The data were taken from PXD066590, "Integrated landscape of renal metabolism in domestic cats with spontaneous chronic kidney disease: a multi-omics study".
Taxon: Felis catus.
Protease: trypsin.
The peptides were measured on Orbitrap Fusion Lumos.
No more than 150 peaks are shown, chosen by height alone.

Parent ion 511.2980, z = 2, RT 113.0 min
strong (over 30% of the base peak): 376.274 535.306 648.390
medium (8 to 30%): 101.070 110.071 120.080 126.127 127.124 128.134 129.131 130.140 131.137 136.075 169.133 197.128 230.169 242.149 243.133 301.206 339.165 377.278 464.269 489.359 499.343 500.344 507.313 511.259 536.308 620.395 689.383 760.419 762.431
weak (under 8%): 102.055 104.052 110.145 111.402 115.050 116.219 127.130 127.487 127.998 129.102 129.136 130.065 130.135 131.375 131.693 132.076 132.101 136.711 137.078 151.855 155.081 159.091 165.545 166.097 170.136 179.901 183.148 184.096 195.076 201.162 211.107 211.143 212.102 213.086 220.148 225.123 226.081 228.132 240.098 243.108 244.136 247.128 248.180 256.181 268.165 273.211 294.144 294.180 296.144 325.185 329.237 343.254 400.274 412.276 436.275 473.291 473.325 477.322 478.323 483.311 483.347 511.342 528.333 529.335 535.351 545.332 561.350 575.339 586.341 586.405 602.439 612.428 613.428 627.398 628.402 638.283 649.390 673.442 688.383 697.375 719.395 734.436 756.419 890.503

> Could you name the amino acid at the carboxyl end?
Leucine or isoleucine, i.e. L/I.

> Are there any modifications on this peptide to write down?
Yes, specifically a TMT 6/10/11-plex tag on the N-terminus.

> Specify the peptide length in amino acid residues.
7 residues in total.

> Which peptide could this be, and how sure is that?
(+229.16)-AYALNQL [99%]

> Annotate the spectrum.
101.070 → imm(Q)
126.127 → reporter ion
127.124 → reporter ion
127.130 → reporter ion
128.134 → reporter ion
129.131 → reporter ion
129.136 → reporter ion
130.135 → reporter ion
130.140 → reporter ion
131.137 → reporter ion
132.101 → y(1)
136.075 → imm(Y)
137.078 → imm(Y) 13C
230.169 → tag ion
242.149 → y(2)-H2O
243.133 → y(2)-NH3
244.136 → y(2)-NH3 13C
273.211 → a(1)
301.206 → b(1)
436.275 → a(2)
464.269 → b(2)
507.313 → a(3)
535.306 → b(3)
536.308 → b(3) 13C
620.395 → a(4)
648.390 → b(4)
649.390 → b(4) 13C
734.436 → a(5)
762.431 → b(5)

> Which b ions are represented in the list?
b1, b2, b3, b4 and b5.

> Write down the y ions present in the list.
y1.